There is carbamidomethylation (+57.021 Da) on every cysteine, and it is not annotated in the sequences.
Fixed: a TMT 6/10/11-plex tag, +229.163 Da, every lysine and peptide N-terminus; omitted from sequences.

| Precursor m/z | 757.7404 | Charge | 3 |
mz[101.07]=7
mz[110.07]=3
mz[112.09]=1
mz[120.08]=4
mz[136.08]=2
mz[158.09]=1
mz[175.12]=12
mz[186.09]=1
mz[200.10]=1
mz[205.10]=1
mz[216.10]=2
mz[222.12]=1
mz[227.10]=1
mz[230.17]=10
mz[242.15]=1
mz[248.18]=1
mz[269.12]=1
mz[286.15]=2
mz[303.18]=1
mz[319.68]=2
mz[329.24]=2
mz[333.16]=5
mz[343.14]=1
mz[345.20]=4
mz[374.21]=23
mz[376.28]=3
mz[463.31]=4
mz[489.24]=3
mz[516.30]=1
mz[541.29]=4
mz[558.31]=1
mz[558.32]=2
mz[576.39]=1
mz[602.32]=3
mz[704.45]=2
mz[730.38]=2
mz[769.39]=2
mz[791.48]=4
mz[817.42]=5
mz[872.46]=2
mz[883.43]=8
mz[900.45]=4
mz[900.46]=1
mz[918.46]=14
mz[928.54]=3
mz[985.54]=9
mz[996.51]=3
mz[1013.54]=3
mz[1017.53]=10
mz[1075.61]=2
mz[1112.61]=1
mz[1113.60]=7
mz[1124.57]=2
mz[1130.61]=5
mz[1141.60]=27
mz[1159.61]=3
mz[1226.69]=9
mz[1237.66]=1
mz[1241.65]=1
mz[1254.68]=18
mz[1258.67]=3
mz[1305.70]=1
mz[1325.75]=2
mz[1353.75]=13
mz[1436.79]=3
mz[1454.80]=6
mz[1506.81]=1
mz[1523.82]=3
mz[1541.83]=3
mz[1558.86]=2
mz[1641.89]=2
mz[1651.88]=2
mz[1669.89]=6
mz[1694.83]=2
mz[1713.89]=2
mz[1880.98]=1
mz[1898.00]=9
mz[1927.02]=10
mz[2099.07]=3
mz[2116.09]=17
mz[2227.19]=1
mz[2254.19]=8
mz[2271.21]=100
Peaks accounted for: y1 +R (175.12), y2 +Q (303.18), y3 +A (374.21), y4 +D (489.24), y5 +I (602.32), y6 +Q (730.38), y7 +S (817.42), y8 +T (918.46), y9 +V (1017.53), y10 +L (1130.61), y11 +Q (1258.67), y15 (1713.89), y17 +GR (1927.02), b1 +D (345.20), b3 +GR (558.32), b6 +PMN (900.45), b7 +I (1013.54), b8 +Q (1141.60), b9 +L (1254.68), b10 +V (1353.75), b11 +T (1454.80), b12 +S (1541.83), b13 +Q (1669.89), b15 +ID (1898.00), y1-NH3 (158.09), y2-NH3 (286.15), y10-H2O (1112.61), y11-NH3 (1241.65), b3-NH3 (541.29), b4-NH3++ (319.68), b5-NH3 (769.39), b6-NH3 (883.43), b7-NH3 (996.51), b8-NH3 (1124.57), b9-NH3 (1237.66), b11-H2O (1436.79), b12-H2O (1523.82), b13-H2O (1651.88), b15-NH3 (1880.98), a6 (872.46), a7 (985.54), a8 (1113.60), a9 (1226.69), a10 (1325.75), a13 (1641.89), prec (2271.21), int AQ (200.10), int SQ (216.10), int IQ (242.15), int PMN (343.14), imm. Q (101.07), imm. R-NH3 (112.09), intact tag (230.17)
Candidate sequences:
1) DGRPMNIQLVTSQIDAQR (prob. 0.99)
Modified residues: only the fixed ones; Chemical formula: C92[13C]4H164N29[15N]O31S; Theoretical neutral mass: 2270.2004 Da; Mass error: -0.5 ppm; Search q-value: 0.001; Measured neutral mass: 2270.199 Da; Termini: one end was not made by the enzyme

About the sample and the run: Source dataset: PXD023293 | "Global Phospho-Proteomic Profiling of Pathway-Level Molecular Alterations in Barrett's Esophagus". The sample was taken from Homo sapiens. Cleaved with trypsin. Recorded on Q Exactive HF-X. Charge deconvolution was applied to those fragments whose charge was readable.